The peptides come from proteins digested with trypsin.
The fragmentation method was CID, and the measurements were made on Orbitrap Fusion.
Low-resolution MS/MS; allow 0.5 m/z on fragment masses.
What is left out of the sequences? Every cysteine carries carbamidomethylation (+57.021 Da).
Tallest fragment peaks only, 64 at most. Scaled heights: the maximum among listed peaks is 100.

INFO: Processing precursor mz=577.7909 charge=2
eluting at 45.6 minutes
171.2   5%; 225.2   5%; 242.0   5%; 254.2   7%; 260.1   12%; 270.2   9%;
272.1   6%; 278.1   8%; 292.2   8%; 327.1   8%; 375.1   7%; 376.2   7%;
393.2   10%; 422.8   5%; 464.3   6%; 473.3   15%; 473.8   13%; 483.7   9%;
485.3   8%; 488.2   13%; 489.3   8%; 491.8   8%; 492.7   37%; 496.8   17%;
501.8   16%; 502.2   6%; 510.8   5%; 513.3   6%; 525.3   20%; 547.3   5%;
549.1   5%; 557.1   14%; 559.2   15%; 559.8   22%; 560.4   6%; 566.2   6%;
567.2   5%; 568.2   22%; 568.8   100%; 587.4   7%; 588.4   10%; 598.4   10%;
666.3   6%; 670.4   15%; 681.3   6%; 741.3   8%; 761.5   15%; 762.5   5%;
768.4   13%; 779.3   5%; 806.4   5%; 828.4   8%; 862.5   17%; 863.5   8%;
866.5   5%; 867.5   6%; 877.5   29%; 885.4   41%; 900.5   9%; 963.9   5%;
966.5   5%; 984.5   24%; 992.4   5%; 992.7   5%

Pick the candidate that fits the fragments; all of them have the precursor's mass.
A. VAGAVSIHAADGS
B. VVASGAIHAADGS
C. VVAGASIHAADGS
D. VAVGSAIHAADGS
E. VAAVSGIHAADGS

Which one? D, VAVGSAIHAADGS. Matched b and y ions per candidate: 14 for A, 13 for B, 14 for C, 18 for D and 14 for E.

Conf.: 0.99
Labelled peaks: {"y3+": 278.1, "y6+": 557.1, "y7+": 670.4, "y8+": 741.3, "y9+": 828.4, "y10+": 885.4, "y11+": 984.5, "y11++": 492.7, "b2+": 171.2, "b3+": 270.2, "b4+": 327.1, "b6+": 485.3, "b7+": 598.4, "b9+": 806.4, "b10+": 877.5, "b11++": 496.8, "b12++": 525.3, "y3-H2O+": 260.1, "y10-H2O+": 867.5, "y11-H2O+": 966.5, "precursor-H2O++": 568.8}